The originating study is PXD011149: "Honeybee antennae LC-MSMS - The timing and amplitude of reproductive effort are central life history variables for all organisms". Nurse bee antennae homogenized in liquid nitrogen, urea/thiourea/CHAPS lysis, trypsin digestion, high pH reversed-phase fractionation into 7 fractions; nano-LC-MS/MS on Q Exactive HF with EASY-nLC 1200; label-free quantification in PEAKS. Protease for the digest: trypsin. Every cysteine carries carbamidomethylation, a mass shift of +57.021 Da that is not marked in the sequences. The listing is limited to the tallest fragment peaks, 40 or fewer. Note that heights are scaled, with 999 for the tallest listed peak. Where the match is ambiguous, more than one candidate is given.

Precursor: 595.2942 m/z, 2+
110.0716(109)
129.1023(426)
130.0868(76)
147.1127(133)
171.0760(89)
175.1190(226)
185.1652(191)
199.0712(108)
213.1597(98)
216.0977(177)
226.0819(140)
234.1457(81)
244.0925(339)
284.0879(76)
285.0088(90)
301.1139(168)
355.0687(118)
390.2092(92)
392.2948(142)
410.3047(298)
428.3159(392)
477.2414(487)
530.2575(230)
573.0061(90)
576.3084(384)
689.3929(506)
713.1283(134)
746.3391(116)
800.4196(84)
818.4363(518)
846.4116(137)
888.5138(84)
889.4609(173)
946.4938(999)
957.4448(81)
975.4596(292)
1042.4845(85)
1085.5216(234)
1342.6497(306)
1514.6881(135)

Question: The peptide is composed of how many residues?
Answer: A total of 12 residues.

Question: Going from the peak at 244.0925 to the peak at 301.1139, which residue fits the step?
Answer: The gap is 57.0214, which matches glycine (G), residue mass 57.0215.

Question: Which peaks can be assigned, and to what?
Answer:
y1 +R: 175.1190
y4 +GGT: 390.2092
y5 +S: 477.2414
y6 +V: 576.3084
y7 +L: 689.3929
y8 +E: 818.4363
y10 +GA: 946.4938
b2 +NE: 244.0925
b3 +G: 301.1139
y8-H2O: 800.4196
b2-H2O: 226.0819
b3-NH3: 284.0879
a2: 216.0977
int. LV-CO: 185.1652
int. LV: 213.1597

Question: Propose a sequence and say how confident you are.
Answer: NEGAELVSGGTR (prob. 99%)

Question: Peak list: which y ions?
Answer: y1, y4, y5, y6, y7, y8 and y10.

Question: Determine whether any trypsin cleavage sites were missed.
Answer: It has none.

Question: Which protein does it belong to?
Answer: Aldehyde dehydrogenase, mitochondrial (550687, A0A7M7R7A7), residues 372 to 383.

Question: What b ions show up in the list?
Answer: b2 and b3.